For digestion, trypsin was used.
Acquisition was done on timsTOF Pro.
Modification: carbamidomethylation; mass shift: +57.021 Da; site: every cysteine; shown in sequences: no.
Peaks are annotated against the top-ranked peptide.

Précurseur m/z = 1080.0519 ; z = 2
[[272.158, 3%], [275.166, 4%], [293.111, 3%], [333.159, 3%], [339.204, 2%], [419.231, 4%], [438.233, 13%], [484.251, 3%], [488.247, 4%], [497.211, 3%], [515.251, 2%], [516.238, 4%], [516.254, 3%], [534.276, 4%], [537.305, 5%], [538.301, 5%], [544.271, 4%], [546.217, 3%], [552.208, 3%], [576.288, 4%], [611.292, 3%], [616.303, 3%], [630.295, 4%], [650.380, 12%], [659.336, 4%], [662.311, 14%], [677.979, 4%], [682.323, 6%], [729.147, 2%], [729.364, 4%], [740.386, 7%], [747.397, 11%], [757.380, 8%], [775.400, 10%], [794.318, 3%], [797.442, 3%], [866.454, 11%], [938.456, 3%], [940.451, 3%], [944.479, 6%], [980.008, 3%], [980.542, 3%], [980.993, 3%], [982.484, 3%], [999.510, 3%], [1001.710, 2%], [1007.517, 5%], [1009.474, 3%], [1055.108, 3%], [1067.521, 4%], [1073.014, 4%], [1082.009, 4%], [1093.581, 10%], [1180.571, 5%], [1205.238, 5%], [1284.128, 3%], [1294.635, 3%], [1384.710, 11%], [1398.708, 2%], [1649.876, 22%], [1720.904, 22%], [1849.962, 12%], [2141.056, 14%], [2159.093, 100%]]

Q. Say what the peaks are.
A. 272.16 b3, 419.23 b4, 438.23 y4, 515.25 b5-18, 516.24 b5-17, 537.31 y5, 538.30 y10-18^2+, 650.38 y6, 662.31 b6, 740.39 y13-18^2+, 747.40 a7, 757.38 b7-18, 775.40 b7, 866.45 y8, 938.46 b8, 944.48 y16^2+, 980.01 y17^2+, 1093.58 y10, 1180.57 b10, 1384.71 y12, 2159.09 p

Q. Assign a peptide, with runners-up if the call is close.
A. SLAFNEIYQNISELVYGAK
Chance of being right: 99%
Also possible: none

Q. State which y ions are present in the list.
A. y4, y5, y6, y8, y10, y12, y16 and y17.

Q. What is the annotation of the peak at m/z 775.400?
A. The ion b7 accounts for m/z 775.400: the first 7 residues (SLAFNEI), charge 1+.